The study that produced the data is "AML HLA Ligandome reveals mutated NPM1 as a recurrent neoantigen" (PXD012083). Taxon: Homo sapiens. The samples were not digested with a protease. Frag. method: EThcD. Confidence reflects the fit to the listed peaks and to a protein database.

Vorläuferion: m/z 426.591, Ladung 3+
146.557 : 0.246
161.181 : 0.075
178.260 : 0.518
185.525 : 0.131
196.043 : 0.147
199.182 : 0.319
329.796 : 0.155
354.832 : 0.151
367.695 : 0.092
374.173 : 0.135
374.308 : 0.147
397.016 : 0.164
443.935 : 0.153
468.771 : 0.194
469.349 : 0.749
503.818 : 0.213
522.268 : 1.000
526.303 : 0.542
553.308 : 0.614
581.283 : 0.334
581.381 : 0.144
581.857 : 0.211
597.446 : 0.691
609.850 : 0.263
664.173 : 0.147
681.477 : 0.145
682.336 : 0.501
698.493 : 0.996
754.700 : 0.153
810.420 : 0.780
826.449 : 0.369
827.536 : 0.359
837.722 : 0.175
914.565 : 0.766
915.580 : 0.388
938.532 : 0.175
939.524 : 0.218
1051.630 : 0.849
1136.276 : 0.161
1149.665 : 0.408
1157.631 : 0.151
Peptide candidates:
- LLPKKTESHKP 0.99
Modifications: none | Molecular formula: C58H100N16O16 | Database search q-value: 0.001 | Protein: Histone H2A type 2-B (H2AC21, Q8IUE6) | Organism: Homo sapiens | Neutral mass: 1276.751 Da
Ion assignments: c6 at 698.493, c9 at 1051.630, z7 at 810.420, c8 at 914.565, c4 at 469.349, c5 at 597.446, y9²⁺ at 526.303, z6 at 682.336, z10+H at 1149.665, y7 at 826.449, c7 at 827.536, z5 at 581.283, a2 at 199.182, z8+H at 939.524, b10²⁺ at 581.857, y8-H2O²⁺ at 468.771, z8 at 938.532, b6 at 681.477